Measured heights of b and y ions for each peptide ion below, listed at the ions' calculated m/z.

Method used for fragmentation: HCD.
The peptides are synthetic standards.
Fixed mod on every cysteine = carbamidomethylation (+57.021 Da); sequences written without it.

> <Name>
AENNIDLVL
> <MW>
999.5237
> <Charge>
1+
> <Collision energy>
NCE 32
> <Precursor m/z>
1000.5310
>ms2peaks
429.173: 100 <b4>;
542.257: 87 <b5>;
657.284: 55 <b6>;
315.130: 29 <b3>;
770.368: 28 <b7>;
201.087: 21 <b2>;
869.436: 9 <b8>;
231.170: 3 <y2>
$$$$

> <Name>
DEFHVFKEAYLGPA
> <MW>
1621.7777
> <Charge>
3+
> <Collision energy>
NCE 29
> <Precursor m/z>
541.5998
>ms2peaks
187.108: 100 <y2>;
244.129: 26 <y3>;
718.846: 16 <b12++>;
628.273: 15 <b5>;
529.204: 11 <b4>;
775.341: 11 <b6>;
633.793: 8 <b10++>;
245.077: 7 <b2>;
552.261: 5 <b9++>;
516.743: 3 <b8++>;
690.335: 3 <b11++>;
357.213: 2 <y4>;
903.436: 1 <b7>;
1103.516: 1 <b9>
$$$$

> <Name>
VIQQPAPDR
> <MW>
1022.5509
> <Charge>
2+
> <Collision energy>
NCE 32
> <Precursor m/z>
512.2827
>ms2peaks
555.289: 100 <y5>;
811.406: 36 <y7>;
175.119: 29 <y1>;
683.347: 18 <y6>;
387.199: 14 <y3>;
213.160: 11 <b2>;
341.218: 10 <b3>;
278.148: 8 <y5++>;
458.236: 4 <y4>;
469.277: 4 <b4>
$$$$

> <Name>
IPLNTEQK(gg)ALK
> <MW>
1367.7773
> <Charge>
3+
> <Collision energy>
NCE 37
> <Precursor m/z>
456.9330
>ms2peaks
211.144: 100 <b2>;
147.113: 94 <y1>;
573.372: 69 <y4>;
331.234: 64 <y3>;
260.197: 52 <y2>;
1045.564: 51 <y8>;
931.521: 41 <y7>;
701.430: 32 <y5>;
830.473: 21 <y6>;
438.271: 17 <b4>;
539.319: 14 <b5>;
1158.648: 13 <y9>;
668.361: 11 <b6>;
324.228: 10 <b3>;
796.420: 7 <b7>
$$$$

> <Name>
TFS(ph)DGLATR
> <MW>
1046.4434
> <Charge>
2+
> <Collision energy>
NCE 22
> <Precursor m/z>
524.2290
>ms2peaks
799.335: 100 <y7>;
249.123: 53 <b2>;
517.309: 24 <y5>;
347.204: 22 <y3>;
632.336: 19 <y6>;
473.705: 16 <y8++>;
276.167: 8 <y2>;
531.149: 6 <b4>;
175.119: 5 <y1>;
416.122: 5 <b3>;
460.288: 5 <y4>;
946.403: 3 <y8>
$$$$